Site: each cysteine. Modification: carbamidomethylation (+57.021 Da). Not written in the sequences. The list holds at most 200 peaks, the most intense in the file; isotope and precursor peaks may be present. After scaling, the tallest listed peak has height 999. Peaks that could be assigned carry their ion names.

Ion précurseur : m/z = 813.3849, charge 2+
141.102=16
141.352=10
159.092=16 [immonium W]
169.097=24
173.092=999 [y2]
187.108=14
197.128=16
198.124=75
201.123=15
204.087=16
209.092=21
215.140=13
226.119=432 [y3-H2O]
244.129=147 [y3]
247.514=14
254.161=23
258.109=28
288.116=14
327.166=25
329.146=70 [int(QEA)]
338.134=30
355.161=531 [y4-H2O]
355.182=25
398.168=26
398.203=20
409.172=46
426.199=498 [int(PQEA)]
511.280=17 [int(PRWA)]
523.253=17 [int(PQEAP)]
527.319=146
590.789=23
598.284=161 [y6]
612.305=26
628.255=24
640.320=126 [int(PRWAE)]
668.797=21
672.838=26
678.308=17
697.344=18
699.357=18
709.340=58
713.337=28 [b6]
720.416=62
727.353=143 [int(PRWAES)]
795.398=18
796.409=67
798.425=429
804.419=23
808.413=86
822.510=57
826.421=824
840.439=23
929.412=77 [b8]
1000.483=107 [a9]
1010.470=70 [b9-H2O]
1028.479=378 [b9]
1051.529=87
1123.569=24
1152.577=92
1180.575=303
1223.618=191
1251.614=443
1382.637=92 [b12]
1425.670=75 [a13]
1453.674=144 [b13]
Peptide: SDPRWAESVPQEAPG, 0.90
Modified residues: none | Chemical formula: C70H104N20O25 | Calculated mass: 1624.7481 Da | Precursor error: +4.4 ppm | Explained intensity: 54% | Backbone bonds with an ion: 5 of 14 | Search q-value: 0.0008 | Protein match: Nuclear pore complex protein Nup133 (Nup133, Q8R0G9) | Measured neutral mass: 1624.755 Da

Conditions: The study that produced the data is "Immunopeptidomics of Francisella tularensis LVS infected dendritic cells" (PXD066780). Protease treatment was omitted before the peptides were measured. Data were collected on Q Exactive.